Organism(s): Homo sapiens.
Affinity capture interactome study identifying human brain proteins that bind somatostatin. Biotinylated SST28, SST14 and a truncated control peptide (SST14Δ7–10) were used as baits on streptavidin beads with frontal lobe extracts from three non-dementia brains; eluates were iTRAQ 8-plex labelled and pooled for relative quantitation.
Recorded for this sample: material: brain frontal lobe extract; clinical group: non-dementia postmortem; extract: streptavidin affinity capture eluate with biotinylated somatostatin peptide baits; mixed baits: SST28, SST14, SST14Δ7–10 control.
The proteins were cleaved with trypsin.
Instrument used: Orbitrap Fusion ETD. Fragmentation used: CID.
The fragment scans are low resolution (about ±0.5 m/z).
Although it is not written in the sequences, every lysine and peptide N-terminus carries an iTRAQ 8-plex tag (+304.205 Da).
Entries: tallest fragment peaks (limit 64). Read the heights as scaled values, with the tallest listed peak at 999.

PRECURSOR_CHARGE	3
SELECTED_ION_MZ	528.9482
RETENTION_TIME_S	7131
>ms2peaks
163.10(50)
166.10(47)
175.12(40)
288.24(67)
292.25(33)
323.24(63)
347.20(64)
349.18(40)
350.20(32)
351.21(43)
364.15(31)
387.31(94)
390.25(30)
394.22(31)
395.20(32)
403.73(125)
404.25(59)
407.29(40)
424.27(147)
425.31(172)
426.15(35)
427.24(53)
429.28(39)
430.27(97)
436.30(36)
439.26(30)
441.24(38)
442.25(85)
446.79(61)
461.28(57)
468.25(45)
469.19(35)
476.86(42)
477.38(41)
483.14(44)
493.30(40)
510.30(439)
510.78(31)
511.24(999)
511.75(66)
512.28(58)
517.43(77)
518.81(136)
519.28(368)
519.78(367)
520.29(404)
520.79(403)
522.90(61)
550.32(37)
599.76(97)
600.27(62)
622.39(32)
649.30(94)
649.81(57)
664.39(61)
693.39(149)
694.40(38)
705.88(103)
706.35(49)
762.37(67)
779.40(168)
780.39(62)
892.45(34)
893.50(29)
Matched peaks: y1 at 175.12, y2 at 288.24, y3 at 387.31, y6^2 at 390.25, b5^2 at 403.73, b1 at 436.30, y7^2 at 446.79, y4 at 550.32, b8^2 at 599.76, b3 at 622.39, b9^2 at 649.30, y5 at 664.39, b4 at 693.39, b4 13C at 694.40, b10^2 at 705.88, y6 at 779.40, y6 13C at 780.39, y7 at 892.45
Likeliest peptide: MADALDNYVIR [0.90]
PTMs: only the fixed ones | Chemical formula: C62[13C]7H113N18[15N]O21S | Theoretical neutral mass: 1583.8284 Da | Intensity explained: 20% | Backbone bonds with an ion: 9 of 10 | Source protein: Propionyl-CoA carboxylase alpha chain, mitochondrial (PCCA, P05165) | Protein's organism: Homo sapiens | Neutral mass: 1583.823 Da | Residues the ladder does not order: A2-D3